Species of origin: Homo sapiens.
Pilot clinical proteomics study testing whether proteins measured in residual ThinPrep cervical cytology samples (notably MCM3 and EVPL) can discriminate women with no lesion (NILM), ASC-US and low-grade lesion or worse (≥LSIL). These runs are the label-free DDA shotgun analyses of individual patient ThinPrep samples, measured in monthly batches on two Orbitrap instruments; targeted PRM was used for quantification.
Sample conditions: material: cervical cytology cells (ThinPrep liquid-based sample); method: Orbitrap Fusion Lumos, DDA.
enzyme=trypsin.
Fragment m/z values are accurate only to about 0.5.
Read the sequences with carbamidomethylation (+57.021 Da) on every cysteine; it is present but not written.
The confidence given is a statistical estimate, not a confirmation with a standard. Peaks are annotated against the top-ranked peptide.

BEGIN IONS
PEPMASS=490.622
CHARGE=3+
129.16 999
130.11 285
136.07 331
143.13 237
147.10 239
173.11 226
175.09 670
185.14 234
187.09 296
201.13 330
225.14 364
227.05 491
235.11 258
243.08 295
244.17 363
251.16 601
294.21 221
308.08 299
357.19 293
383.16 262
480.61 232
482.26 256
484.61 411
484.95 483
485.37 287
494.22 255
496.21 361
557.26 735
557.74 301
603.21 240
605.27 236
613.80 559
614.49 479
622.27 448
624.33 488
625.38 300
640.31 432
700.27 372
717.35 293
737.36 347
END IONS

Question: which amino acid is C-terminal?
The residue is arginine (R).

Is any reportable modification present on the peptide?
The answer is no.

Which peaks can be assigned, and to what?
175.09 y1
244.17 b2
357.19 b3
484.61 precursor-H2O³⁺
557.26 y10²⁺
613.80 y11²⁺
640.31 b6
717.35 y6

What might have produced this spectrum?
{"SRLPVSLSEGRLR": 0.99}

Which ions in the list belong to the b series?
b2, b3 and b6.

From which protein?
IgGFc-binding protein (FCGBP, Q9Y6R7), residues 557 to 569.

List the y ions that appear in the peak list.
y1, y6, y10 and y11.

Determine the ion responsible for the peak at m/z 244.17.
Identity of m/z 244.17: b2 - the first 2 residues (SR), charge 1+.